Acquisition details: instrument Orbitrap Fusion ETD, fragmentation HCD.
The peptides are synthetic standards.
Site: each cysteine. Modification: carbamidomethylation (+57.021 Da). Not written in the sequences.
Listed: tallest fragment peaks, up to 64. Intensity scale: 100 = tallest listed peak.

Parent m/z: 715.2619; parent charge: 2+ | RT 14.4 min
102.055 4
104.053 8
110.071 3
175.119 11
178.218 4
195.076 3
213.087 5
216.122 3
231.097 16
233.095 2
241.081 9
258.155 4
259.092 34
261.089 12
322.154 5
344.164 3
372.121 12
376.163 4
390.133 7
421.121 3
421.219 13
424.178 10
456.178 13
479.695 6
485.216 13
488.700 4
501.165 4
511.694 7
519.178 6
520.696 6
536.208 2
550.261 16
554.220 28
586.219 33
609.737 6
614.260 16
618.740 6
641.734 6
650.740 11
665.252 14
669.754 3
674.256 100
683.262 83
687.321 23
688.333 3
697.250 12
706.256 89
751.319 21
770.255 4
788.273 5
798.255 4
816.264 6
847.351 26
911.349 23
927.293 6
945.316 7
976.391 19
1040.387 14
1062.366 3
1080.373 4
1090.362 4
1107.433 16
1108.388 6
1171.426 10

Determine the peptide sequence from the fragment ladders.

Precursor (2+) at m/z 715.2619: neutral mass 1428.509 Da.

y fragments, read from the C-terminus, starting with one water and one proton (19.018):
y1 175.119: +156.101 = R
y2 322.154: +147.035 = M(+15.99)
y3 485.216: +163.062 = Y
y4 614.260: +129.044 = E
y5 751.319: +137.059 = H
y6 911.349: +160.030 = C(+57.02)
y7 1040.387: +129.038 = E
y8 1171.426: +131.039 = M
From the final y ion to the whole peptide (MH+): 258.09 = perhaps E + E

We read the b series from the N-terminus, starting from a proton (1.007):
b2 259.092: +258.085 = perhaps E + E
b3 390.133: +131.041 = M
b4 519.178: +129.045 = E
b6 816.264: +297.086 = tentatively C(+57.02) + H, order unknown

Combined: <gap 258.085>MECHEYM(ox)R. These steps give only the mass of each gap.

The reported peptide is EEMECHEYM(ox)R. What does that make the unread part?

258.085 = EE (calculated 258.085)
Its calculated mass is 1428.511 Da, and the precursor gives 1428.509.

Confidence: 99%
Ion assignments: 175.119 (y1), 322.154 (y2), 485.216 (y3), 614.260 (y4), 751.319 (y5), 376.163 (y5 2+), 911.349 (y6), 456.178 (y6 2+), 1040.387 (y7), 520.696 (y7 2+), 1171.426 (y8), 586.219 (y8 2+), 650.740 (y9 2+), 259.092 (b2), 390.133 (b3), 519.178 (b4), 816.264 (b6), 258.155 (y2-CH4SO), 421.219 (y3-CH4SO), 550.261 (y4-CH4SO), 687.321 (y5-CH4SO), 344.164 (y5-CH4SO 2+), 847.351 (y6-CH4SO), 424.178 (y6-CH4SO 2+), 976.391 (y7-CH4SO), 488.700 (y7-CH4SO 2+), 511.694 (y7-H2O 2+), 1107.433 (y8-CH4SO), 554.220 (y8-CH4SO 2+), 618.740 (y9-CH4SO 2+), 641.734 (y9-H2O 2+), 241.081 (b2-H2O), 372.121 (b3-H2O), 501.165 (b4-H2O), 798.255 (b6-H2O), 927.293 (b7-H2O), 1090.362 (b8-H2O), 102.055 (a1), 231.097 (a2), 788.273 (a6), 683.262 (precursor-CH4SO 2+), 706.256 (precursor-H2O 2+), 233.095 (internal-EM-CO), 261.089 (internal-EM), 421.121 (internal-MEC), 104.053 (imm. M), 110.071 (imm. H), 688.333 (y5-CH4SO 13C)